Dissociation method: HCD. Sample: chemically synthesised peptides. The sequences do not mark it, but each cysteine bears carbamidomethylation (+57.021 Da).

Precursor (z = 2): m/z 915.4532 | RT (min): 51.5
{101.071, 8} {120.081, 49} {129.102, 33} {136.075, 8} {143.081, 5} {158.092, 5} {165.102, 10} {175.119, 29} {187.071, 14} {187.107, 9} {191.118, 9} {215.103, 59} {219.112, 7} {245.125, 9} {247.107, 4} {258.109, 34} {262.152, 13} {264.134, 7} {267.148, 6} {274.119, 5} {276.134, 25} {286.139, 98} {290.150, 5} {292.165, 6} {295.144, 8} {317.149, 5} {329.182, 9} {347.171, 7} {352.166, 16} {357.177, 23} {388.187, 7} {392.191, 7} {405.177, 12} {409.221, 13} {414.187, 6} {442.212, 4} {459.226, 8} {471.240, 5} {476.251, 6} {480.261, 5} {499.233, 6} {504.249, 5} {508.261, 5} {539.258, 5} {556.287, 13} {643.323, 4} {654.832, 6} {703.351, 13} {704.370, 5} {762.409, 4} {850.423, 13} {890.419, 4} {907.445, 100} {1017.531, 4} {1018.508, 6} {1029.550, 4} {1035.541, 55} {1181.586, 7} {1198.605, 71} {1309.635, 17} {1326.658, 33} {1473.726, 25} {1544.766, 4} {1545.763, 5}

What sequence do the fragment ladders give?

The precursor appears at m/z 915.4532 with charge 2+; its neutral mass is 1828.892 Da.

Start at 19.018 (water plus a proton) and follow the y series from the C-terminus:
y1 175.119: +156.101 = R
y2 262.152: +87.033 = S
y3 409.221: +147.069 = F
y4 556.287: +147.066 = F
y5 703.351: +147.064 = F
y6 850.423: +147.072 = F
y7 907.445: +57.022 = G
y8 1035.541: +128.096 = K
y9 1198.605: +163.064 = Y
y10 1326.658: +128.053 = Q
y11 1473.726: +147.068 = F
y12 1544.766: +71.040 = A
What is left from the last y ion to MH+: 285.13 = perhaps E + R, or V + W (order unknown)

b-ion series, N-terminus onward, starting at 1.007 (a proton):
b2 215.103: +214.096 = perhaps D + V (order unknown)
b3 286.139: +71.036 = A
b4 357.177: +71.038 = A
b5 504.249: +147.072 = F

Reading, N- to C-terminus: <214.096>AAFQYKGFFFFSR (unresolved stretches are given as masses).

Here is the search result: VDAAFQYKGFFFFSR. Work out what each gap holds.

214.096: VD, 214.095 by calculation
Its calculated mass is 1828.894 Da, and the precursor gives 1828.892.

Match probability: 99%
Fragment matches:
101.071  imm. Q
120.081  imm. F
136.075  imm. Y
143.081  internal AA
158.092  y1-NH3
175.119  y1
187.071  internal DA
187.107  a2
191.118  internal AF-CO
215.103  b2
219.112  internal AF
245.125  y2-NH3
258.109  internal DAA
262.152  y2
267.148  internal FF-CO
276.134  internal FQ
286.139  b3
290.150  internal AAF
292.165  internal YK
295.144  internal FF
329.182  a4
347.171  internal AFQ
352.166  internal GFF
357.177  b4
392.191  y3-NH3
405.177  internal DAAF
409.221  y3
442.212  internal FFF
476.251  a5
480.261  internal KGFF
499.233  internal GFFF
504.249  b5
539.258  y4-NH3
556.287  y4
654.832  y10-H2O^2
703.351  y5
850.423  y6
890.419  y7-NH3
907.445  y7
1017.531  y8-H2O
1018.508  y8-NH3
1035.541  y8
1181.586  y9-NH3
1198.605  y9
1309.635  y10-NH3
1326.658  y10
1473.726  y11
1544.766  y12
1545.763  y12+i